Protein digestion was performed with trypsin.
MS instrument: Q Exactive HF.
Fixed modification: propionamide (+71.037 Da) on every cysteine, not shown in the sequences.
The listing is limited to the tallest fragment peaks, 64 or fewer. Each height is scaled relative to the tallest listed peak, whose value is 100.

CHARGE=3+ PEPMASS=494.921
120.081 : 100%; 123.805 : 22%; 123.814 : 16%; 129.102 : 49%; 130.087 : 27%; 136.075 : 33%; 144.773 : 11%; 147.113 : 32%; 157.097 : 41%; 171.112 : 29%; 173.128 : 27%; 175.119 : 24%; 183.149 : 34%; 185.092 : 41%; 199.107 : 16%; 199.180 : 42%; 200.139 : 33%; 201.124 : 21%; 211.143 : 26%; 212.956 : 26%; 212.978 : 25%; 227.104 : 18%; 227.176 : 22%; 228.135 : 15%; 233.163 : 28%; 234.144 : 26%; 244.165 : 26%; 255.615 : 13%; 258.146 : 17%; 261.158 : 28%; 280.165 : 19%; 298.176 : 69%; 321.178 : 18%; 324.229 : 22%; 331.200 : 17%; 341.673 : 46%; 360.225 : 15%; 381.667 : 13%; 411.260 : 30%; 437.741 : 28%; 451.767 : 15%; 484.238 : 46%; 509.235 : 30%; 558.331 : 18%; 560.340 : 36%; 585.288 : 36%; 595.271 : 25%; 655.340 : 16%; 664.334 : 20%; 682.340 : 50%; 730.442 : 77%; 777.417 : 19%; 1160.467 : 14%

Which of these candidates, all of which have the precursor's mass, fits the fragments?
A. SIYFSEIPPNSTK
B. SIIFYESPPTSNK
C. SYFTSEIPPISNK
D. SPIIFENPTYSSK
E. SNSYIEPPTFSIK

D
b and y ions matched: 2 for A, 4 for B, 3 for C, 11 for D and 2 for E.

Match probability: 0.99
Ion assignments: 120.081 imm F | 129.102 y1-H2O | 130.087 y1-NH3 | 136.075 imm Y | 147.113 y1 | 157.097 a2 | 171.112 int. PT-CO | 183.149 int. PI-CO | 185.092 b2 | 199.107 int. PT | 199.180 int. II-CO | 211.143 int. PI | 227.176 int. II | 233.163 int. IF-CO | 234.144 y2 | 261.158 int. IF | 280.165 b3-H2O | 298.176 b3 | 321.178 y3 | 324.229 int. PII | 341.673 y6^2 | 411.260 b4 | 484.238 y4 | 558.331 b5 | 585.288 y5 | 664.334 y6-H2O | 682.340 y6